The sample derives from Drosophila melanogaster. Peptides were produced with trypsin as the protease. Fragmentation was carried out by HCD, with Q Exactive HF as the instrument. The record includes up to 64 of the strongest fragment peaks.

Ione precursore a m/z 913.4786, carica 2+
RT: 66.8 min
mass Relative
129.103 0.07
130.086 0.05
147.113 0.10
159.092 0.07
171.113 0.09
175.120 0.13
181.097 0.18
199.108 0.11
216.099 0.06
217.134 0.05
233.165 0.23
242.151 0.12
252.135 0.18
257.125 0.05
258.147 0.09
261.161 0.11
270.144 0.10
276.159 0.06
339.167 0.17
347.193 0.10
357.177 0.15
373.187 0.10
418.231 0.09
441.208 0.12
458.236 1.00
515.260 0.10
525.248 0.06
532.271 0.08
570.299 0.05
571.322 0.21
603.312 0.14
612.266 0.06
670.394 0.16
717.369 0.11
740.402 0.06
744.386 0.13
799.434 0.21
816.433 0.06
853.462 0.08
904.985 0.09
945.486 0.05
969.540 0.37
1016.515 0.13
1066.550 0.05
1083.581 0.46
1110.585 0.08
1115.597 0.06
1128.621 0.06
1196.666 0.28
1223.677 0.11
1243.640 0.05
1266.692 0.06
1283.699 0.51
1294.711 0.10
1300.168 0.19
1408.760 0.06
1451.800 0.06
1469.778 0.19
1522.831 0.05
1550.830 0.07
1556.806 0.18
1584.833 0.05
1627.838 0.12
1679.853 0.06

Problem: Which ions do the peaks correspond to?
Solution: Imm-W at 159.092, a2 at 171.113, y1 at 175.120, b2-H2O at 181.097, b2 at 199.108, a3 at 242.151, b3-H2O at 252.135, b3 at 270.144, b4-H2O at 339.167, b4 at 357.177, y4-NH3 at 441.208, y4 at 458.236, b5-H2O at 525.248, y5 at 571.322, y6 at 670.394, y7 at 799.434, y9 at 969.540, y10-NH3 at 1066.550, y10 at 1083.581, y11 at 1196.666, y12 at 1283.699, y13 at 1469.778, y14 at 1556.806, y15 at 1627.838

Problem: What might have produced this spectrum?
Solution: PTASWSLNGLEVIPGER
Posterior probability: 99%